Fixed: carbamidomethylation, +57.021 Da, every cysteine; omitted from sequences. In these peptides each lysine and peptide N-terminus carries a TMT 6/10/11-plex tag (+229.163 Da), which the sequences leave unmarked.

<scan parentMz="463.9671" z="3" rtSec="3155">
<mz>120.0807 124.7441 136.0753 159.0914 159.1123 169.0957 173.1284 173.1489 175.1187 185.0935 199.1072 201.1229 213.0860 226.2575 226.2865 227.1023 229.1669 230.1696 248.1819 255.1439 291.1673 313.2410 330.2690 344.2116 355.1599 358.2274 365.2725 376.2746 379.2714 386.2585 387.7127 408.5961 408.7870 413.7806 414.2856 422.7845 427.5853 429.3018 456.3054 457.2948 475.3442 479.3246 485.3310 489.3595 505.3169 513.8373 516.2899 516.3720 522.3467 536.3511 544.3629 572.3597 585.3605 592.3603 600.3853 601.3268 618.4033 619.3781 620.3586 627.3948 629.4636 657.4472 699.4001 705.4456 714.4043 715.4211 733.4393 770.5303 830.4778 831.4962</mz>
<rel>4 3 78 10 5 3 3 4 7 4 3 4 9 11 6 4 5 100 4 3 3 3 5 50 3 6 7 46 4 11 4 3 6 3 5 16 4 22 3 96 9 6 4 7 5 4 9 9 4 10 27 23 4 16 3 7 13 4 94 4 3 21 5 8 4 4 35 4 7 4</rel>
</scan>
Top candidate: NLYIIS[Dehydrated]VK
Probability correct: 0.90
Molecular formula: C61[13C]8H114N12[15N]2O15; Intensity explained: 66%; Bond coverage: 7 of 7; Protein: Large ribosomal subunit protein uL14 (RPL23, P62829); Precursor neutral mass: 1388.879 Da; Residues whose order the peaks leave open: none
Labelled peaks:
cleaved tag: 230.1696
b2: 457.2948
b3: 620.3586
immonium Y: 136.0753
b1: 344.2116
y1: 376.2746
b4: 733.4393
y3: 544.3629
a2: 429.3018
y4: 657.4472
a3: 592.3603
y2: 475.3442
a4: 705.4456
y5: 770.5303
internal S[Dehydrated]V: 169.0957

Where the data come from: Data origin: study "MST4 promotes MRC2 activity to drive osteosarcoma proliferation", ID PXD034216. The origin of the sample is Homo sapiens. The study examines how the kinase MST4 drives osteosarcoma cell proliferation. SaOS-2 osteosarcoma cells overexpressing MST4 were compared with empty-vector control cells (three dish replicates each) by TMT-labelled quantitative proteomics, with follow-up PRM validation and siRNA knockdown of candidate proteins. Sample conditions: strain: SaOS-2; material: osteosarcoma cells; tmt mix: MST4 overexpression and empty vector control, three replicates each. Peptides were generated by digestion with trypsin. Mass spectrometer Orbitrap Fusion, fragmentation HCD.